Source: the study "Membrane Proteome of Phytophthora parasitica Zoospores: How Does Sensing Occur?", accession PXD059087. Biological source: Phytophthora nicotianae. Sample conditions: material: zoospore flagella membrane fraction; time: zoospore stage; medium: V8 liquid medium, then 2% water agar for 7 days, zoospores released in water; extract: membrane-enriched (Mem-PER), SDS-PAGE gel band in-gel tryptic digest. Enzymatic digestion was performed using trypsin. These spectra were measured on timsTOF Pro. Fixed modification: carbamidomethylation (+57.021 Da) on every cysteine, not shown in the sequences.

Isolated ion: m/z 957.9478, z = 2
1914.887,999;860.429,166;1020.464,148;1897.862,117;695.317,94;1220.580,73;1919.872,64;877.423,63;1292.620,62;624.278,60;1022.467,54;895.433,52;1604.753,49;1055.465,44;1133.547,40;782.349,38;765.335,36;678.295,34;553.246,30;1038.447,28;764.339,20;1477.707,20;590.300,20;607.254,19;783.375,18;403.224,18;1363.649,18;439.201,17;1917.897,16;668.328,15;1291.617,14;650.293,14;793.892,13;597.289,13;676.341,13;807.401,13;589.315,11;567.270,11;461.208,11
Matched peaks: {"403.224": "y3", "439.201": "b3", "553.246": "b4", "567.270": "y9++", "589.315": "y4", "607.254": "b5-NH3", "624.278": "b5", "676.341": "y5", "678.295": "b6-NH3", "695.317": "b6", "764.339": "b7-H2O", "765.335": "b7-NH3", "782.349": "b7", "860.429": "y7", "877.423": "b8-H2O", "895.433": "b8", "1020.464": "y8", "1038.447": "b9-NH3", "1055.465": "b9", "1133.547": "y9", "1220.580": "y10", "1291.617": "y11", "1604.753": "y14", "1914.887": "precursor"}
What it could be:
- YFQNAASICPSSWVER [99%]
Formula: C85H123N23O26S
Theoretical neutral mass: 1913.8730 Da
Mass error: +4.2 ppm
Backbone bonds with an ion: 11 of 15
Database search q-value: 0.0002